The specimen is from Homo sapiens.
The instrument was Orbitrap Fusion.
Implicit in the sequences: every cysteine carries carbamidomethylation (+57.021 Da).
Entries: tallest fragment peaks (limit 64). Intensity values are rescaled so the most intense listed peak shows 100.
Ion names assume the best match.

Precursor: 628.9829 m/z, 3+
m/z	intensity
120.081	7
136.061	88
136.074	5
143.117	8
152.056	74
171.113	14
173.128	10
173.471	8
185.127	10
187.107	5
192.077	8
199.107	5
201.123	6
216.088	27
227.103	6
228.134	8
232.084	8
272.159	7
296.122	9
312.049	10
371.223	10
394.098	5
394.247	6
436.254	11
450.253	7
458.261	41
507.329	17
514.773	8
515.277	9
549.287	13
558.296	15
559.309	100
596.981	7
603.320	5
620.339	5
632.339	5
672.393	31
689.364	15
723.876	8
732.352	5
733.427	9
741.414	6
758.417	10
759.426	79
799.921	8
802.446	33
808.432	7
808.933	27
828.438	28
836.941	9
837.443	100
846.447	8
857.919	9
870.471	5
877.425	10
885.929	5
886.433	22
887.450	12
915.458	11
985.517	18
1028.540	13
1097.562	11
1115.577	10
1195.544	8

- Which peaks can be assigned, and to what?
  m/z 143.117: a2
m/z 171.113: b2
m/z 173.128: internal SL-CO
m/z 185.127: y1
m/z 187.107: internal SV
m/z 199.107: internal PE-CO
m/z 201.123: internal SL
m/z 227.103: internal PE
m/z 228.134: b3
m/z 272.159: y2
m/z 371.223: y3
m/z 394.098: internal PES[Phospho]
m/z 394.247: internal GGLR[Label:13C(6)15N(4)]
m/z 450.253: b9-H3PO4²⁺
m/z 458.261: y4
m/z 507.329: b5
m/z 514.773: b10-H3PO4²⁺
m/z 515.277: b10-H3PO4²⁺ iso1
m/z 558.296: b11-H3PO4²⁺
m/z 559.309: y5
m/z 672.393: y6
m/z 723.876: y13-H3PO4²⁺
m/z 733.427: b7
m/z 741.414: y7-H2O
m/z 759.426: y7
m/z 802.446: b8-H3PO4
m/z 808.933: y15-H3PO4²⁺
m/z 837.443: y16-H3PO4²⁺
m/z 857.919: y15²⁺
m/z 877.425: y16-H2O²⁺
m/z 886.433: y16²⁺
m/z 985.517: y9
m/z 1028.540: b10-H3PO4
m/z 1115.577: b11-H3PO4
m/z 1195.544: b11-H2O

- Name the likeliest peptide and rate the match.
  LGGLR[Label:13C(6)15N(4)]PES[Phospho]PESLTSVSR[Label:13C(6)15N(4)] (prob. 99%)

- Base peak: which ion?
  Assignment for m/z 837.443: y16-H3PO4²⁺, i.e. the last 16 residues (GGLRPESPESLTSVSR), charge 2+ after loss of phosphoric acid.